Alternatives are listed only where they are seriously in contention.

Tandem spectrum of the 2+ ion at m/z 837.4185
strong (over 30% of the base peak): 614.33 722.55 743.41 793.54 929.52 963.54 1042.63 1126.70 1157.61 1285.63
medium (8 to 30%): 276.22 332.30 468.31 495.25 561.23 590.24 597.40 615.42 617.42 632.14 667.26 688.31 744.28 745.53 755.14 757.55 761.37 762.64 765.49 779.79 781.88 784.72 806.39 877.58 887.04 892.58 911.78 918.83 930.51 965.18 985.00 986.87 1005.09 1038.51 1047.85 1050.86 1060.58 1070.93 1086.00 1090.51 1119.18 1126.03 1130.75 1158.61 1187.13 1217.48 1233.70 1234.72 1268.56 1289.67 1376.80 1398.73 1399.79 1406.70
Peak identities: 614.33 = y5, 743.41 = y6, 929.52 = y8, 1042.63 = y9, 1157.61 = y10, 1285.63 = y11, 1398.73 = y12, 276.22 = b2, 745.53 = b6, 1060.58 = b9, 495.25 = y4-H2O, 744.28 = y6 iso1, 930.51 = y8 iso1, 1158.61 = y10 iso1, 1399.79 = y12 iso1
Candidate: FQIQDISVETEDNK(+8) (99%)
Molecular formula: C65[13C]6H112N16[15N]2O28
Theoretical neutral mass: 1672.8035 Da
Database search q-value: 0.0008
Precursor neutral mass: 1672.822 Da
Stretches of unproven order: F1-Q2, S7-V8, T10-K14

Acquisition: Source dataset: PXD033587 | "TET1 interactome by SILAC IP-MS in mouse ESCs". Organism(s): Mus musculus. Conditions of this sample: material: embryonic stem cells; silac mix: empty vector IP (light) vs Tet1 FLAG IP (heavy). The peptides come from proteins digested with trypsin. Acquisition details: instrument LTQ Orbitrap Velos, fragmentation CID. The fragment scans are low resolution (about ±0.5 m/z).